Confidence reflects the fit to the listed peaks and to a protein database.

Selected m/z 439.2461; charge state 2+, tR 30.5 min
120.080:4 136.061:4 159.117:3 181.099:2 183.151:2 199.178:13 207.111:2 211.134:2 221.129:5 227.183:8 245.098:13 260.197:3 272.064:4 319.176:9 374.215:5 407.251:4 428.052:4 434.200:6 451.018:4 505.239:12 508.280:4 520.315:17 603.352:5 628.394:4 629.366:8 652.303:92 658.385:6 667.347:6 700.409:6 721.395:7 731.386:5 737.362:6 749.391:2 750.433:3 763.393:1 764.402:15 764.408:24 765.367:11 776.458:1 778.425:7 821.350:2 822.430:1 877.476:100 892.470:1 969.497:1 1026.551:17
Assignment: LPM[Oxidation]PYLK
Estimated confidence: 90%
Modified residues: oxidation on M3 | Calculated mass: 876.4779 Da | Precursor error: -0.3 ppm | Explained intensity: 13% | Cleavages seen: 5 of 6 | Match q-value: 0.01 | Precursor neutral mass: 876.478 Da
Peak assignments: 260.197 (y2), 520.315 (y4), 667.347 (y5), 764.402 (y6), 731.386 (b6), 603.352 (y5-64), 700.409 (y6-64), 183.151 (a2), 407.251 (p-64^2)

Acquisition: Digest: trypsin.